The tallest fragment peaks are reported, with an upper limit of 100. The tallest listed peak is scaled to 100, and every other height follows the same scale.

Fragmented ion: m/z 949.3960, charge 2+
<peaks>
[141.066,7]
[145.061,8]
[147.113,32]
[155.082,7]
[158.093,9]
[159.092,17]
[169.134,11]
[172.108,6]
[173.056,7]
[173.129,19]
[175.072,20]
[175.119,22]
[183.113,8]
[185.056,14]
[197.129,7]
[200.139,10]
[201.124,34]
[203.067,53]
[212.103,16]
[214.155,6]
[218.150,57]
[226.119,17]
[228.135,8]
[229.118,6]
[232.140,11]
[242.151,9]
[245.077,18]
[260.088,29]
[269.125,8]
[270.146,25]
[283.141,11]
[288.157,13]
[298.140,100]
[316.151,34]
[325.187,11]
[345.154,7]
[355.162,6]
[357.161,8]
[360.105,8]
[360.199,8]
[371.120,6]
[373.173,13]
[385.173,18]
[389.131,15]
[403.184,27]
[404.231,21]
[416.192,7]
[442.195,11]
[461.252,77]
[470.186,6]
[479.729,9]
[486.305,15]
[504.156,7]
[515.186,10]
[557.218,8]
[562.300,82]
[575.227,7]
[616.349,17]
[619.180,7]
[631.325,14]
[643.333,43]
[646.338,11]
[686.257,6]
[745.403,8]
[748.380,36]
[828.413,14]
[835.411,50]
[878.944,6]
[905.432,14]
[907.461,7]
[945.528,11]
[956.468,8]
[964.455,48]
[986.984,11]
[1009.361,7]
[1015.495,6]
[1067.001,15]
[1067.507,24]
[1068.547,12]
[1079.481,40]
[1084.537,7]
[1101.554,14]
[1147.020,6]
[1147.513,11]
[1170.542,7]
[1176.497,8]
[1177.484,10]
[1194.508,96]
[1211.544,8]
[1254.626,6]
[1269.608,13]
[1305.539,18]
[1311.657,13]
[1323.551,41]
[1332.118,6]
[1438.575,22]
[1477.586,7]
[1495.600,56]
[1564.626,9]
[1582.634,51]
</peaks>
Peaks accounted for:
  147.113 y1 +K
  218.150 y2 +A
  404.231 y3 +W
  461.252 y4 +G
  562.300 y5 +T
  748.380 y6 +W
  835.411 y7 +S
  964.455 y8 +E
  1079.481 y9 +D
  1194.508 y10 +N[Deamidated]
  1323.551 y11 +E
  1438.575 y12 +D
  1495.600 y13 +G
  1582.634 y14 +S
  203.067 b2 +DS
  316.151 b3 +L
  403.184 b4 +S
  575.227 b6 +GD
  200.139 y2-H2O
  201.124 y2-NH3
  1176.497 y10-H2O
  1177.484 y10-NH3
  1305.539 y11-H2O
  1477.586 y13-H2O
  1564.626 y14-H2O
  185.056 b2-H2O
  298.140 b3-H2O
  385.173 b4-H2O
  442.195 b5-H2O
  557.218 b6-H2O
  686.257 b7-H2O
  175.072 a2
  288.157 a3
  145.061 SG internal
  173.056 GD internal
  245.077 DE internal
  260.088 SGD internal
  345.154 WTG internal
  360.105 DEN[Deamidated] internal
  373.173 LSGD internal
  389.131 SGDE internal
  416.192 TGWA internal
  159.092 W immonium
What it could be:
1. DSLSGDEN[Deamidated]DESWTGWAK 99%
Modifications: deamidation on N8 | Elemental formula: C80H112N20O34 | Calculated mass: 1896.7650 Da | Intensity explained: 66% | Cleavages seen: 15 of 16 | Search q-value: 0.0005

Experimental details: Sample: Arabidopsis thaliana. Recorded for this sample: strain: Columbia-0; material: germinating seeds; genotype: wild type; extract: total protein, chloroform/methanol precipitation, tryptic digest. Digestion enzyme: trypsin. Precursors were fragmented using HCD; instrument: Q Exactive HF.